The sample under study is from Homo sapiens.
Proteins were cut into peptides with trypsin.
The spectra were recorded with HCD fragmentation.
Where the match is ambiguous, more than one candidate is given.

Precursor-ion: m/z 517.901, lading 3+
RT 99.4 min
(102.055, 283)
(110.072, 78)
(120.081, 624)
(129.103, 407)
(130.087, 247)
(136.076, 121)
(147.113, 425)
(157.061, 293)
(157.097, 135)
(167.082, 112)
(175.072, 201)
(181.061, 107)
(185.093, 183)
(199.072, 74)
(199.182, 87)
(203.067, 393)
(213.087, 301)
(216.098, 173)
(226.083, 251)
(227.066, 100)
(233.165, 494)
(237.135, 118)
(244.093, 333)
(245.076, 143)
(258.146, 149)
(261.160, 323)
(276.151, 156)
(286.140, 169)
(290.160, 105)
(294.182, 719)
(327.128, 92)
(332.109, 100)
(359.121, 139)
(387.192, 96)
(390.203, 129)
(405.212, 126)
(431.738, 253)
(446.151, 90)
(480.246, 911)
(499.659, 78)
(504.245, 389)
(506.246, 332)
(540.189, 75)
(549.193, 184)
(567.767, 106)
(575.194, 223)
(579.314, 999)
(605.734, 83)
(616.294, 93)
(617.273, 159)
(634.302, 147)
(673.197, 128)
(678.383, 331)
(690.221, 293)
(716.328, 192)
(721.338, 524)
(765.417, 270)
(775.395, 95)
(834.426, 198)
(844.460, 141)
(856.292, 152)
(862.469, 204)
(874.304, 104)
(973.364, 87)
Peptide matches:
1. SDENEDPSVVGEFK, 0.99
Elemental formula: C65H98N16O28
Calculated monoisotopic mass: 1550.6736 Da
Cleavages seen: 11 of 13
Organism: Homo sapiens
Observed mass: 1550.681 Da
Annotated peaks:
| m/z | ion |
|---|---|
| 102.055 | immonium E |
| 120.081 | immonium F |
| 129.103 | y1-H2O |
| 130.087 | y1-NH3 |
| 147.113 | y1 |
| 157.097 | internal-VG |
| 167.082 | internal-PS-H2O |
| 175.072 | a2 |
| 185.093 | internal-PS |
| 203.067 | b2 |
| 213.087 | internal-DP |
| 216.098 | internal-EN-CO |
| 226.083 | internal-EN-H2O |
| 227.066 | internal-DE-H2O |
| 244.093 | internal-EN |
| 245.076 | internal-DE |
| 286.140 | internal-VGE |
| 290.160 | y5^2 |
| 294.182 | y2 |
| 332.109 | b3 |
| 359.121 | internal-DEN |
| 405.212 | y3-H2O |
| 431.738 | y8^2 |
| 446.151 | b4 |
| 480.246 | y4 |
| 575.194 | b5 |
| 579.314 | y5 |
| 673.197 | b6-NH3 |
| 678.383 | y6 |
| 690.221 | b6 |
| 765.417 | y7 |
| 844.460 | y8-H2O |
| 856.292 | b8-H2O |
| 862.469 | y8 |
| 874.304 | b8 |
Likely also present: FLENPDLSQTEEK/3 at m/z 517.25, with b2 261.160, b3 390.203, b4 504.245, y4 506.246, y5 634.302, b6 716.328, y6 721.338, y7 834.426